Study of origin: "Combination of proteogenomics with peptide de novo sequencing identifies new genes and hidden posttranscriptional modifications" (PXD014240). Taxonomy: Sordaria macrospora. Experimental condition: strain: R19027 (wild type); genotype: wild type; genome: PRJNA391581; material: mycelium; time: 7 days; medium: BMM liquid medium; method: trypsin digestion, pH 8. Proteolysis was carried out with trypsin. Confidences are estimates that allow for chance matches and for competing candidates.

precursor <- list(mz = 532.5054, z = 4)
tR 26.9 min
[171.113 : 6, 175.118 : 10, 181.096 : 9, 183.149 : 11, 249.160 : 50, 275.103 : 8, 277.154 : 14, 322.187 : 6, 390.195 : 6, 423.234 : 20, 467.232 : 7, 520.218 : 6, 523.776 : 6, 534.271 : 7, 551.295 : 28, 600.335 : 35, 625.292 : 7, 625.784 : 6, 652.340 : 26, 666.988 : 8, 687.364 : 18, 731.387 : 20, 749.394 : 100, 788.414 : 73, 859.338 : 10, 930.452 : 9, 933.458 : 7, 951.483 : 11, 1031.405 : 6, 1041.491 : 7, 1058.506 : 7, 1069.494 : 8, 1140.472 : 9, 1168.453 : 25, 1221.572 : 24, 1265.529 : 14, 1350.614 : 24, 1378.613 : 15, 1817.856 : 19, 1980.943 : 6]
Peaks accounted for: 175.118 y1 +R | 322.187 y2 +F | 423.234 y3 +T | 551.295 y4 +Q | 652.340 y5 +T | 749.394 y6 +P | 1265.529 b10 | 1378.613 b11 +L | 534.271 y4-NH3 | 731.387 y6-H2O | 1817.856 y15-NH3 | 1980.943 y16-NH3 | 275.103 b2-H2O | 1350.614 a11
Proposed peptide: [Acetyl]-SYQDSHDRHPLPTQTFR
Match confidence: almost certain, 99%
Alternatives: none close
Modifications: acetylation on the N-terminus
Elemental formula: C92H135N29O30
Calculated monoisotopic mass: 2125.9930 Da
Explained intensity: 44%
Cleavages seen: 7 of 16
From protein: TLDc domain-containing protein (SMACR_03491, A0A8S8ZKI1)
Position in protein: 2-18
Neutral mass: 2125.992 Da
Likely also present: LYTSPLNEK/2 at m/z 532.78, with 277.154 b2 | 390.195 y3 | 600.335 y5 | 687.364 y6 | 788.414 y7 | 951.483 y8